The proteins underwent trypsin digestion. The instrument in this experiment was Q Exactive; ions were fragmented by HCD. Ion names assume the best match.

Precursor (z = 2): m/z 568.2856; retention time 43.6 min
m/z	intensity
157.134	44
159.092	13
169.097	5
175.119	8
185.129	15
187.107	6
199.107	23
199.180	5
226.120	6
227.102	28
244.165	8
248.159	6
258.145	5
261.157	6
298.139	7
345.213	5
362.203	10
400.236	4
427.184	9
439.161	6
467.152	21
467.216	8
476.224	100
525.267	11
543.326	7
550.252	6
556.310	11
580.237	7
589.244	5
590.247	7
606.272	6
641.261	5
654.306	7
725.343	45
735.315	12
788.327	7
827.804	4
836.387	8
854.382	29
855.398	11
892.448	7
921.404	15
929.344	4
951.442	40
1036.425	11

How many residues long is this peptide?
It contains 10 residues.

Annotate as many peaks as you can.
261.157: y2 +NK, 362.203: y3 +T, 525.267: y4 +Y, 654.306: y5 +E, 725.343: y6 +A, 854.382: y7 +E, 951.442: y8 +P, 476.224: y8^2, 185.129: b2 +AI, 836.387: y7-H2O, 467.216: y8-H2O^2, 157.134: a2, 199.107: PE-CO internal, 227.102: PE internal, 298.139: PEA internal, 427.184: PEAE internal, 590.247: PEAEY internal

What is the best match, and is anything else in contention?
AIPEAEYTNK, probability 0.99

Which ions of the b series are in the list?
b2.

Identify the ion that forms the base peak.
Peak at m/z 476.224, assigned y8^2: the last 8 residues (PEAEYTNK), charge 2+.

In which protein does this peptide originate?
Ribonucleoside-diphosphate reductase subunit alpha (nrdA, O66503), residues 558 to 567.